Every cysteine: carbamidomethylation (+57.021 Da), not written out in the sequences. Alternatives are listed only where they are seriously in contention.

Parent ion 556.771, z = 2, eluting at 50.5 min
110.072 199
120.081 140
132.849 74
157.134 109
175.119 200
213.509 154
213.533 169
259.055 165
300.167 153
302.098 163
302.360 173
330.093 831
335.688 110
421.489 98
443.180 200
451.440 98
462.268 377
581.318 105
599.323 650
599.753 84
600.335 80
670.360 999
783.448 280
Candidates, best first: {"(fo)-DDALAHSSIR": "probable, 90%"}
Chemical formula: C45H73N15O18; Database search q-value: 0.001; Source protein: Cysteine desulfurase, mitochondrial (NFS1, P25374); Species: Saccharomyces cerevisiae; Observed mass: 1111.527 Da
Fragment assignments: 175.119 y1, 462.268 y4, 599.323 y5, 300.167 y5++, 670.360 y6, 335.688 y6++, 783.448 y7, 259.055 b2, 330.093 b3, 443.180 b4, 581.318 y5-H2O, 302.098 a3, 110.072 Imm-H

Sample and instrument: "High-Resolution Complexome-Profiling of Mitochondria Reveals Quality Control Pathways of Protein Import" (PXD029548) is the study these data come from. The sample derives from Saccharomyces cerevisiae. Sample conditions: material: isolated mitochondria; extract: digitonin-solubilised protein complexes, blue native gel slice; fraction: gel slice 113. Protease: trypsin. Acquisition instrument: Orbitrap Exploris 480.